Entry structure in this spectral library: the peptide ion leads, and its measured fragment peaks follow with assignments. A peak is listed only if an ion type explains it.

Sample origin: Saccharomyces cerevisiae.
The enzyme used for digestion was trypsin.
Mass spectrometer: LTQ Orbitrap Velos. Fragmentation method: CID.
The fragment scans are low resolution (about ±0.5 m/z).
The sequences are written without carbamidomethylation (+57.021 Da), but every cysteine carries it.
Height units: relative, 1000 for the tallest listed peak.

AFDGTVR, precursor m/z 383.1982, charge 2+
120.06(126)(imm. F) 191.12(347)(a2+) 219.07(261)(b2+) 274.19(23)(y2+) 334.15(134)(b3+)
347.69(81)(y6++) 432.31(206)(y4+) 529.34(123)(y5-H2O+) 547.34(1000)(y5+) 548.31(52)(y5+ 13C)
694.40(20)(y6+)
Probability: 99%

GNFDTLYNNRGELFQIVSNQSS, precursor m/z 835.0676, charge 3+
522.17(102)(y5+) 621.30(85)(y6+) 747.84(177)(b13++) 790.21(80)(y14++) 794.34(367)(b7-NH3+)
885.52(268)(b15++) 919.67(96)(y16-H2O++) 928.64(150)(y16++) 942.09(562)(b16++) 991.69(1000)(b17++)
1034.91(154)(b18++) 1156.18(382)(b20++) 1200.03(95)(b21++)
Probability: 99%